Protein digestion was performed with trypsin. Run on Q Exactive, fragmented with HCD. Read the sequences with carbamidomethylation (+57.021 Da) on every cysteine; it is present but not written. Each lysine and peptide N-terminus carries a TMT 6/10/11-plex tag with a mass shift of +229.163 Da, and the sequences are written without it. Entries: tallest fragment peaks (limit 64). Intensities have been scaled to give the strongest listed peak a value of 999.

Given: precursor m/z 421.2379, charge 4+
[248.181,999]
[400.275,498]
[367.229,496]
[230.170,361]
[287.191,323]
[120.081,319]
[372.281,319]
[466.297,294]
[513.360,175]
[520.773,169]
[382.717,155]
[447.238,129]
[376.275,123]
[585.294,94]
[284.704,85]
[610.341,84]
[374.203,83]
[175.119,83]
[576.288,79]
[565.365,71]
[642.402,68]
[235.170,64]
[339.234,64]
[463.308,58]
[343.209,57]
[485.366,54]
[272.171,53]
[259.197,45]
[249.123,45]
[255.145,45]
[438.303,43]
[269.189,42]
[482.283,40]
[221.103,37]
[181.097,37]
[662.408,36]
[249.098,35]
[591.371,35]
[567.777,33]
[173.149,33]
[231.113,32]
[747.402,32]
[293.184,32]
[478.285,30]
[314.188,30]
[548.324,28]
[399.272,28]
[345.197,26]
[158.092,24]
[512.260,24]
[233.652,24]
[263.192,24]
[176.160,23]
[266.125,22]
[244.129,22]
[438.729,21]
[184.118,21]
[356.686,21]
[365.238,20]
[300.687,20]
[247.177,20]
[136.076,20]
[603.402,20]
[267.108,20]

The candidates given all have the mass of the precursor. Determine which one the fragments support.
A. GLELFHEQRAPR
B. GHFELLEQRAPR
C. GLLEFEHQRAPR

C; GLLEFEHQRAPR. Matched fragment ions of the b and y series: 9 for A, 5 for B and 12 for C.

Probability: 99%
Fragment assignments: 175.12 (y1), 272.17 (y2), 343.21 (y3), 314.19 (y5^2+), 382.72 (y6^2+), 447.24 (y7^2+), 520.77 (y8^2+), 585.29 (y9^2+), 287.19 (b1), 400.28 (b2), 513.36 (b3), 642.40 (b4), 158.09 (y1-NH3), 255.15 (y2-NH3), 482.28 (y4-NH3), 610.34 (y5-NH3), 747.40 (y6-NH3), 374.20 (y6-NH3^2+), 438.73 (y7-NH3^2+), 512.26 (y8-NH3^2+), 576.29 (y9-H2O^2+), 259.20 (a1), 372.28 (a2), 485.37 (a3), 249.10 (int. EH-H2O), 266.13 (int. HQ), 267.11 (int. EH), 120.08 (imm F), 230.17 (whole tag)